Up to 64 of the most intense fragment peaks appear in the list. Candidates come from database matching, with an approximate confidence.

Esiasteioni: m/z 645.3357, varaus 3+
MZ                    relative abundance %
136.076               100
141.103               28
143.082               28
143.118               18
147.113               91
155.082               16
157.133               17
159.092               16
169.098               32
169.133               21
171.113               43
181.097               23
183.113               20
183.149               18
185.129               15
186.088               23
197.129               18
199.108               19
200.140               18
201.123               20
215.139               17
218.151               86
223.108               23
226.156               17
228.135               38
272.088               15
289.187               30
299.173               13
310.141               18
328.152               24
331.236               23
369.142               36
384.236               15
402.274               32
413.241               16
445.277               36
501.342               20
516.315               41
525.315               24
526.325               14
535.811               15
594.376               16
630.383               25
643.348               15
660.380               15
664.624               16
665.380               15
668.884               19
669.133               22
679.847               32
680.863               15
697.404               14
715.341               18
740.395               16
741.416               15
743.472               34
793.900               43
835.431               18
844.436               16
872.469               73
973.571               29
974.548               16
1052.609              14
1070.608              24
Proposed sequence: AAGQGTSYGAPTELEVALAK 0.99
Modifications: none | Monoisotopic mass: 1932.9793 Da | Mass error: +3.1 ppm | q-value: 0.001 | Observed mass: 1932.985 Da | Order not fixed by the main ion series: G3-A10, T12-E13
Peak labels: immonium Y 136.076, b_2 143.082, y_1 147.113, y_2-H2O 200.140, y_2-NH3 201.123, y_2 218.151, int. PTE-H2O 310.141, int. PTE 328.152, y_3 331.236, y_4 402.274, int. LEVA 413.241, y_5 501.342, y_10 2+ 535.811, y_6 630.383, y_7 743.472, y_9 973.571, y_10-H2O 1052.609, y_10 1070.608

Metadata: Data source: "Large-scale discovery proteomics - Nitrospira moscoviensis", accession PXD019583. The analysed material came from Nitrospira moscoviensis. Enzyme: trypsin. Mass spectrometer used: Q Exactive.